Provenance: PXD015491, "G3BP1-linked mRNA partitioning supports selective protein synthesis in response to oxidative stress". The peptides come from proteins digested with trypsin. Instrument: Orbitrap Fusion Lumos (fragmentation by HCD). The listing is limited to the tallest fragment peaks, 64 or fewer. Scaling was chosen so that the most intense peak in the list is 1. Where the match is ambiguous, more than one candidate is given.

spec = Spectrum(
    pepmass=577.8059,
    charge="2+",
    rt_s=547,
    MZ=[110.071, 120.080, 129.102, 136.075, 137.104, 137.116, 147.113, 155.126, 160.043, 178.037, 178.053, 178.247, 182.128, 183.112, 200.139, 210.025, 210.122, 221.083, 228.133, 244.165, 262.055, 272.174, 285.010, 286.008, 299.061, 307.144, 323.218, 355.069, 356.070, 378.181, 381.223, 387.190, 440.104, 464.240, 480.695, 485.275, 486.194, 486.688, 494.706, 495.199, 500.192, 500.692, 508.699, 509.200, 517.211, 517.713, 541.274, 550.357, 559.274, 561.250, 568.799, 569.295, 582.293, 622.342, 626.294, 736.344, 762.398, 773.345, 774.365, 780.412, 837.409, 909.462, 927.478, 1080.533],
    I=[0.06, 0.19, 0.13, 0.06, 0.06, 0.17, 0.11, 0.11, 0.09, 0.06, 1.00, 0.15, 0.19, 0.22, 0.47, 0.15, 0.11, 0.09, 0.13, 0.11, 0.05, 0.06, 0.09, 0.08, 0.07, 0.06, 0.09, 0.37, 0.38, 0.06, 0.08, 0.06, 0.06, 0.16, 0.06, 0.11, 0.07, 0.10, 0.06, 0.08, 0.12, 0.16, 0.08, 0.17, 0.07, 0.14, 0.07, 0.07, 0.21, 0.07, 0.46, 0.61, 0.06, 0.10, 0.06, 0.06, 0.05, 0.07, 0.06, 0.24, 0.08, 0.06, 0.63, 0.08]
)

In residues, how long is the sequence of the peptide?
Number of residues: 10.

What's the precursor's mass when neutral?
First m/z − 1.00728, then × 2: 1153.597 Da.

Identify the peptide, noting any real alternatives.
#1 QVFGTHTTQK(+8.01) | 99%

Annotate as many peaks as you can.
Imm-H (110.071), Imm-F (120.080), y1-H2O (137.116), y1 (155.126), a2 (200.139), b2-H2O (210.122), b2 (228.133), y8²⁺ (464.240), y4 (485.275), precursor-H2O²⁺ (568.799), precursor-NH3²⁺ (569.295), y5 (622.342), y7-H2O (762.398), y7 (780.412), y8-H2O (909.462), y8 (927.478)

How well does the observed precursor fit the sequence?
The computed m/z is 577.8058; the error is therefore +0.1 ppm.